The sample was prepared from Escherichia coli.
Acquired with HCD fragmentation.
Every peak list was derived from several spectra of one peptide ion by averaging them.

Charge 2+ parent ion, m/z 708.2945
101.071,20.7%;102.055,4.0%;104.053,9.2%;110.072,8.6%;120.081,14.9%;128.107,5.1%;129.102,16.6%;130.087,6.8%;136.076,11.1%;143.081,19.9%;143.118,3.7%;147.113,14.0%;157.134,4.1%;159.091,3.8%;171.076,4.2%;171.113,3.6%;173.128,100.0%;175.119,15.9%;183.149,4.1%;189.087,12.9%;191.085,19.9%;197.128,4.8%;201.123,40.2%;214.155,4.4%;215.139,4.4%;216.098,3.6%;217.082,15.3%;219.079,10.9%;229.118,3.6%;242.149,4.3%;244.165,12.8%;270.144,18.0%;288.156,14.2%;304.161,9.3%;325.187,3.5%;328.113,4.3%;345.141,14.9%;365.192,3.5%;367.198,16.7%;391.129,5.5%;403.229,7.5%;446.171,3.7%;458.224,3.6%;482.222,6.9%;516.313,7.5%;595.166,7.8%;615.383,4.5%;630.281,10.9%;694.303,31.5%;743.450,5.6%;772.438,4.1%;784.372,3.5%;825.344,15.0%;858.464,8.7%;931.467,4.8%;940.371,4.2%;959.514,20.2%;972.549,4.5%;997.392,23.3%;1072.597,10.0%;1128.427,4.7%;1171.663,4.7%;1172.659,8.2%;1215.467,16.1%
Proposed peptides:
* SISMGDMPDDGYK (very high, 99%)
Mods: none; Formula: C58H90N14O23S2; Theoretical neutral mass: 1414.5745 Da; Explained intensity: 54%; Backbone bonds with an ion: 9 of 12; Source protein: Putative glucose-6-phosphate 1-epimerase (yeaD, P39173)
What each peak is: 147.11 = y1; 367.20 = y3; 482.22 = y4; 694.30 = y6; 825.34 = y7; 940.37 = y8; 997.39 = y9; 1128.43 = y10; 1215.47 = y11; 201.12 = b2; 288.16 = b3; 129.10 = y1-18; 130.09 = y1-17; 270.14 = b3-18; 173.13 = a2; 191.09 = internal SM-28; 219.08 = internal SM; 328.11 = internal PDD; 391.13 = internal SMGD; 104.05 = Imm-M; 136.08 = Imm-Y